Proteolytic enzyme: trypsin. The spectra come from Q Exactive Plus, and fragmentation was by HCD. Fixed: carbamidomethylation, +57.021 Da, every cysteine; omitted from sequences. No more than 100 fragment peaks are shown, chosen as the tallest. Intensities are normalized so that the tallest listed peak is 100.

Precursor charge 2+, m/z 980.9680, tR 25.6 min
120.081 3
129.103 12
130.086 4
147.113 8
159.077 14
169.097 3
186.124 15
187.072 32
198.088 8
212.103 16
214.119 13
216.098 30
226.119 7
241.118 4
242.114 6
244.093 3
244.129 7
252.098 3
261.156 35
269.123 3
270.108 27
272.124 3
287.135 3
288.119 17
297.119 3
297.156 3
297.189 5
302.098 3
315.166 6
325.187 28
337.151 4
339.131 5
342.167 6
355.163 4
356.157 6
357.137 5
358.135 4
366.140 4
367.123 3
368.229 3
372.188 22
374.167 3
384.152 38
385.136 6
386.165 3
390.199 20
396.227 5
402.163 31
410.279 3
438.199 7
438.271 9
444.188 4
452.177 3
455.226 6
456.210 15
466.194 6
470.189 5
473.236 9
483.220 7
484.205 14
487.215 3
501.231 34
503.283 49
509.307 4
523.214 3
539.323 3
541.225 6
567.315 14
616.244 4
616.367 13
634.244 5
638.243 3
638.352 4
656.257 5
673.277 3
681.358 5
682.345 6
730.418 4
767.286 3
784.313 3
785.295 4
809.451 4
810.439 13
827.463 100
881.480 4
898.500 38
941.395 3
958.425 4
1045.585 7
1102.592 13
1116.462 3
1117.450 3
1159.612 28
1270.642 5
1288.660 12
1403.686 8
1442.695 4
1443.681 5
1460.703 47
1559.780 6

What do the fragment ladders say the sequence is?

The precursor m/z of 980.9680 at charge 2+ translates to a neutral mass of 1959.921 Da.

Reading from the C-terminal end, the y series starts at water plus a proton (19.018):
y1 147.113: +128.095 = K
y2 261.156: +114.043 = N
y3 390.199: +129.043 = E
y4 503.283: +113.084 = L/I
y5 616.367: +113.084 = L/I
y7 827.463: +211.096 = possibly N + P (order not shown)
y8 898.500: +71.037 = A
y10 1102.592: +204.092 = possibly F + G (order not shown)
y11 1159.612: +57.020 = G
y12 1288.660: +129.048 = E
y13 1403.686: +115.026 = D
y14 1460.703: +57.017 = G
y15 1559.780: +99.077 = V
From the end of the y ladder to the whole peptide (MH+): 401.15 = an unread stretch

From a start of one proton (1.007), the b ions read from the N-terminal end:
b? 187.072: +186.065 = possibly W, or A + D, or E + G (order not shown)
b? 288.119: +101.047 = T
b? 402.163: +114.044 = N
b? 501.231: +99.068 = V
b? 673.277: +172.046 = possibly D + G (order not shown)

From these steps alone: {186.065}TNVGDEG{204.092}A{211.096}LLENK. I and L are not distinguished.

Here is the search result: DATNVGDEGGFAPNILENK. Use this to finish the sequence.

Gap 186.065 -> DA (186.064)
Gap 204.092 -> GF (204.090)
Gap 211.096 -> PN (211.096)
The peptide's calculated mass is 1959.917 Da.

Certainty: 99%
Marked peaks:
y1 147.113
y2 261.156
y3 390.199
y4 503.283
y5 616.367
y7 827.463
y8 898.500
y10 1102.592
y11 1159.612
y12 1288.660
y13 1403.686
y14 1460.703
y15 1559.780
b2 187.072
b3 288.119
b4 402.163
b5 501.231
b7 673.277
y1-H2O 129.103
y1-NH3 130.086
y2-NH3 244.129
y3-H2O 372.188
y7-H2O 809.451
y7-NH3 810.439
y8-NH3 881.480
y12-H2O 1270.642
y14-H2O 1442.695
y14-NH3 1443.681
b3-H2O 270.108
b4-H2O 384.152
b4-NH3 385.136
b5-H2O 483.220
b5-NH3 484.205
b6-NH3 541.225
b7-NH3 656.257
b8-H2O 784.313
b8-NH3 785.295
b12-H2O 1116.462
b12-NH3 1117.450
a2 159.077
a4 374.167
a5 473.236
int(AP) 169.097
int(NV-CO) 186.124
int(TN-H2O) 198.088
int(PN) 212.103
int(NV) 214.119
int(TN) 216.098
int(EN) 244.093
int(ATN-H2O) 269.123
int(VGD) 272.124
int(ATN) 287.135
int(TNV-H2O) 297.156
int(GDE) 302.098
int(TNV) 315.166
int(PNI) 325.187
int(NVGD) 386.165
int(APNI) 396.227
int(PNIL) 438.271
int(PNILE) 567.315
int(PNILEN) 681.358
imm. F 120.081